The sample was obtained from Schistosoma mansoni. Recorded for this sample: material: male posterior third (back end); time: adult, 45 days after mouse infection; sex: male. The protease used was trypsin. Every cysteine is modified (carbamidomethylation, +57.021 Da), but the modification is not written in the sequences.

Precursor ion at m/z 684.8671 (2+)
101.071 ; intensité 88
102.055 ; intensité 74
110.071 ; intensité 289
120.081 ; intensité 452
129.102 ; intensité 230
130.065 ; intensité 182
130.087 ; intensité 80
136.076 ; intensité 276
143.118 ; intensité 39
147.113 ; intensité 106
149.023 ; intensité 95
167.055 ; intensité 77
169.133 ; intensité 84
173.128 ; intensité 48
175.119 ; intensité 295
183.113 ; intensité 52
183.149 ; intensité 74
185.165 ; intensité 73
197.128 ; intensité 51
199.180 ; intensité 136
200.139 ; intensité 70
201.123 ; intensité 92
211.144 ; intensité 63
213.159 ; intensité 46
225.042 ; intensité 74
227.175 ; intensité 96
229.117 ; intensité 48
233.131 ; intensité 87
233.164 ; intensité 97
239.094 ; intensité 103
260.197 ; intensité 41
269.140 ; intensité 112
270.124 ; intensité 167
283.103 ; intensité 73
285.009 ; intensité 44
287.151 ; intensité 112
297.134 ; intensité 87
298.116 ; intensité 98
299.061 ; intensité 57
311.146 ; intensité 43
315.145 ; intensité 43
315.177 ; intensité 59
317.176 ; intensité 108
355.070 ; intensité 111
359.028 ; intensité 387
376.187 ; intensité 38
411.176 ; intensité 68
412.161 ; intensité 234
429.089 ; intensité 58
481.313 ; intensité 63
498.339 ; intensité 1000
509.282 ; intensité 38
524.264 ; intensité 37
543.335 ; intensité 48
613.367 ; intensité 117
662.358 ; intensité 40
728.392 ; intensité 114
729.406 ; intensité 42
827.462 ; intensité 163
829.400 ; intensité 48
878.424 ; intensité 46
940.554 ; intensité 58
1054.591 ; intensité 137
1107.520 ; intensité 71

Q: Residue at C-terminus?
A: R (arginine).

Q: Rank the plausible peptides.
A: QWNLVDDPLLR
Certainty: firm
Alternatives: none found

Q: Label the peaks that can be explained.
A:
ion	m/z
a1+	101.07
y1+	175.12
a2+	287.15
b2-H2O+	297.13
b2-NH3+	298.12
b2+	315.15
b3-H2O+	411.18
b3-NH3+	412.16
y4-NH3+	481.31
y4+	498.34
b4-H2O+	524.26
y5+	613.37
y6+	728.39
y7+	827.46
y8+	940.55
y9+	1054.59

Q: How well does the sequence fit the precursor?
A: The calculated value is m/z 684.8672, and the resulting error is -0.1 ppm.